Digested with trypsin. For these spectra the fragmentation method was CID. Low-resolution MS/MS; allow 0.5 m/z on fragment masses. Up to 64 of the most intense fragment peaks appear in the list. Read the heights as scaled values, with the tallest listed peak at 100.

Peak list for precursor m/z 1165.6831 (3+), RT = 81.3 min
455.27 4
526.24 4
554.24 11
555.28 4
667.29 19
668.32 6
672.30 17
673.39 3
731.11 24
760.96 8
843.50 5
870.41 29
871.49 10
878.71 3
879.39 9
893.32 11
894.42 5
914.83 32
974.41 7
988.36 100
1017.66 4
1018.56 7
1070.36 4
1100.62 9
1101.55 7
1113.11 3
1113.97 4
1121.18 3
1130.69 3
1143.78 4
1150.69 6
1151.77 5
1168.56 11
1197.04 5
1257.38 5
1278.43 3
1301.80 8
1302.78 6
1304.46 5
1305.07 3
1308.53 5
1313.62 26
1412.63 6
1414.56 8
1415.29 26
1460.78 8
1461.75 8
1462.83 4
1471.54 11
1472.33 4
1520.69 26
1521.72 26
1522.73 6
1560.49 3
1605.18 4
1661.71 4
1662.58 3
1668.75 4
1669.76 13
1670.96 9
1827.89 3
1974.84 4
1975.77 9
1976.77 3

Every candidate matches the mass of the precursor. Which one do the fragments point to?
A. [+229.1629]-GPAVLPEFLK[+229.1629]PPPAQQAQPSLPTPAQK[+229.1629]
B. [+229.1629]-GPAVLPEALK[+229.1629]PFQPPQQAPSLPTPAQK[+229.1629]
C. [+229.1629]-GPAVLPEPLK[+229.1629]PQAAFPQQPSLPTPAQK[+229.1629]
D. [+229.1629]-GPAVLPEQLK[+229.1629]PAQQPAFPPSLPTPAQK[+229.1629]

C, i.e. [+229.1629]-GPAVLPEPLK[+229.1629]PQAAFPQQPSLPTPAQK[+229.1629]. The counts of b and y ions that match are 17 for A, 16 for B, 27 for C and 17 for D.

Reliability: 0.99
Peaks accounted for: 455.27 (b(3)), 526.24 (a(4)), 554.24 (b(4)), 555.28 (b(4)+i), 667.29 (b(5)), 668.32 (b(5)+i), 672.30 (y(4)), 673.39 (y(4)+i), 731.11 (b(10)^2), 760.96 (y(12)^2), 843.50 (b(12)^2), 870.41 (y(6)), 871.49 (y(6)+i), 879.39 (b(13)^2), 893.32 (b(7)), 894.42 (b(7)+i), 914.83 (b(14)^2), 988.36 (b(15)^2), 1100.62 (b(17)^2), 1197.04 (y(18)^2), 1301.80 (y(20)^2), 1313.62 (b(21)^2), 1415.29 (y(22)^2), 1460.78 (b(10) or b(24)^2), 1471.54 (y(23)^2), 1520.69 (y(12)), 1521.72 (y(12)+i), 1560.49 (b(26)^2), 1827.89 (b(14))